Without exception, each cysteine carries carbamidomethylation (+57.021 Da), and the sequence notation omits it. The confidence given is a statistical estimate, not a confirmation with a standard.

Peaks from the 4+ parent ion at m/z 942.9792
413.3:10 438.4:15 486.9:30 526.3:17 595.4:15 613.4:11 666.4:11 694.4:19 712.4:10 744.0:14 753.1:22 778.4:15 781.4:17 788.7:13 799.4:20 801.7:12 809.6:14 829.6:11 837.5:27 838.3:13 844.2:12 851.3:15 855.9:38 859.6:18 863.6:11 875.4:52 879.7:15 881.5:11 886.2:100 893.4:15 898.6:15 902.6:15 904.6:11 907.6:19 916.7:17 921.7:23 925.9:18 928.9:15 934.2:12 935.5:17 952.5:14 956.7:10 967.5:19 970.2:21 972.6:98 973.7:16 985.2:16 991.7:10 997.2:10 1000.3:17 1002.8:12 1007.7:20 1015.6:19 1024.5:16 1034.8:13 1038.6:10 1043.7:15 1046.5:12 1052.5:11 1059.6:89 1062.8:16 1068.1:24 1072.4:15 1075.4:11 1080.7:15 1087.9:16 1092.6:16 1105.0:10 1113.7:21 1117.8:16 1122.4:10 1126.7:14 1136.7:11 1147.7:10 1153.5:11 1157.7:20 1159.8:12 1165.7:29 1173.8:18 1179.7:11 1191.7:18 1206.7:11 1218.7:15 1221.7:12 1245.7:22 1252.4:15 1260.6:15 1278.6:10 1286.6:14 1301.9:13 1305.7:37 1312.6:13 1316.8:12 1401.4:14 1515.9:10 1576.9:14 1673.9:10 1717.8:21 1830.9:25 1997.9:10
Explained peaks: 778.4 y6, 875.4 y7, 438.4 y7^2, 972.6 y8, 486.9 y8^2, 1059.6 y9, 1245.7 y11, 1316.8 y12, 1576.9 y14, 1673.9 y15, 837.5 y15^2, 886.2 y16^2, 921.7 y17^2, 970.2 y18^2, 1305.7 b13, 1515.9 b15, 1717.8 b17, 859.6 b17^2, 1830.9 b18, 1000.3 b20^2, 881.5 b9-18, 1136.7 b23-18^2, 973.7 y8 M+1
Likeliest peptide: AAAPFSPTRSMTSPLSDLPAPPPYASVSPPPETLYR, 99%
Mods: none; Monoisotopic mass: 3767.8869 Da; Share of listed intensity explained: 38%; Backbone bonds with an ion: 14 of 35; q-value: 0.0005; Measured neutral mass: 3767.888 Da; Order taken from the database: A1-S13, P14-L15, S16-D17, P23-Y24, S26-V27, P31-R36

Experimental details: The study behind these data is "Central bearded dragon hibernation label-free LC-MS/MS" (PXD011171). Derived from Pogona vitticeps. Enzymatic digestion was performed using trypsin. Measurements were performed with Orbitrap Fusion Lumos as the instrument. Expect fragment mass errors of up to 0.5 m/z.